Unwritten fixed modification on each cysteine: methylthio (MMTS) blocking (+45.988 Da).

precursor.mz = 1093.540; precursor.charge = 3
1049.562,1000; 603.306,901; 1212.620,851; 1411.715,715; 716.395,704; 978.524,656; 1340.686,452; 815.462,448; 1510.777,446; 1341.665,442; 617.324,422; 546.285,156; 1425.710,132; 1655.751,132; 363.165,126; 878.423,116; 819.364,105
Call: LSPYGVFNSMSGGAETGIVAQYAYVLGELER
Confidence: probable
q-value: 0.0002
Source protein: NADPH dehydrogenase 2 (OYE2, Q03558)
Neutral mass: 3277.598 Da
Stretches of unproven order: L1-V6, F7-G17, E28-R31
Ions assigned: 1049.56 = y9 | 603.31 = y5 | 1212.62 = y10 | 1411.72 = y12 | 716.40 = y6 | 978.52 = y8 | 1340.69 = y11 | 815.46 = y7 | 1510.78 = y13 | 617.32 = b6 | 546.29 = y4 | 1655.75 = b17 | 363.17 = internal-AQY

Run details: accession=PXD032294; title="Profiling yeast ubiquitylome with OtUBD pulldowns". Organism(s): Saccharomyces cerevisiae. The sample: material: whole cell lysate, affinity pulldown eluate; medium: YPD; time: mid-exponential phase. For digestion, trypsin was used. Acquisition instrument: Q Exactive.